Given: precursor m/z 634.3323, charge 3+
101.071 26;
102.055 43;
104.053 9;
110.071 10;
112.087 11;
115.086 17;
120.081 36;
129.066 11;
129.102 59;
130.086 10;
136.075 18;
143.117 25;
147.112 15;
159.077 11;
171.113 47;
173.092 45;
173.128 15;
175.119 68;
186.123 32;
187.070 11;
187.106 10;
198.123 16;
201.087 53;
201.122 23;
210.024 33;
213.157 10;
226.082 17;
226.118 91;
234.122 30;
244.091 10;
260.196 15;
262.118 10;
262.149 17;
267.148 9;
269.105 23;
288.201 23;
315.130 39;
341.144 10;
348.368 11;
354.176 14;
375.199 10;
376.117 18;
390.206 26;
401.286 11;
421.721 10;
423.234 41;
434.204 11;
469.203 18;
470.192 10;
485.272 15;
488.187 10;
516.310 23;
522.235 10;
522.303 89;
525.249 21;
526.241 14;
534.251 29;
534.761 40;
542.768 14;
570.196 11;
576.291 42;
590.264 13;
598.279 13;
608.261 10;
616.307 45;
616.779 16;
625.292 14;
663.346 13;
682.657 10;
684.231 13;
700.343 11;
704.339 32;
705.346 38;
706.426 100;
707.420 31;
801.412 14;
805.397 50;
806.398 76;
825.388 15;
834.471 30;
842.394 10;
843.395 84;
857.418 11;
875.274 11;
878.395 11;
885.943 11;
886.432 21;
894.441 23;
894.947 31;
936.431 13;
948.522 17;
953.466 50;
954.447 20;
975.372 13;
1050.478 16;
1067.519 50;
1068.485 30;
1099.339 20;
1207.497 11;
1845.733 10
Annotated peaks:
175.119	y1
423.234	y3
522.303	y4
706.426	y6
834.471	y7
948.522	y8
801.412	y14(2+)
894.441	y16(2+)
171.113	b2
485.272	b5
953.466	b9
1067.519	b10
534.251	b10(2+)
598.279	b11(2+)
700.343	y12-NH3(2+)
857.418	y15-NH3(2+)
885.943	y16-NH3(2+)
936.431	b9-NH3
1050.478	b10-NH3
525.249	b10-H2O(2+)
625.292	b12-NH3(2+)
143.117	a2
226.082	int GEG-H2O
244.091	int GEG
341.144	int PEN
469.203	int PENQ
101.071	imm. Q
102.055	imm. E
112.087	imm. R-NH3
120.081	imm. F
894.947	y16(2+) isotope
Assignment: LGEGKPENQNQAIVFTR (confidence 99%)
Precursor error: -2.7 ppm | Explained intensity: 37% | Bonds covered: 10 of 16 | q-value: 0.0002 | Observed mass: 1899.975 Da | Order not shown by the fragments: G4-K5, P6-Q9, A12-I13, F15-T16
Likely also present: AENFTQWQSR (2+), giving b2 201.087, y2 262.149, b3 315.130, y3 390.206, y4 576.291, y6 805.397

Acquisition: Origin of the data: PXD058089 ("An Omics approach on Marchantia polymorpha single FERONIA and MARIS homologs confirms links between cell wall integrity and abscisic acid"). The biological source of the sample is Marchantia polymorpha. Recorded for this sample: run type: fraction series; material: thallus with rhizoids; pooled conditions: Tak-1, Tak-2, Mpfer-1, Mpmri-1; extract: strong cation exchange fractionation; fraction: SCX fraction 7. enzyme=trypsin. Instrument: Q Exactive Plus (fragmentation by HCD).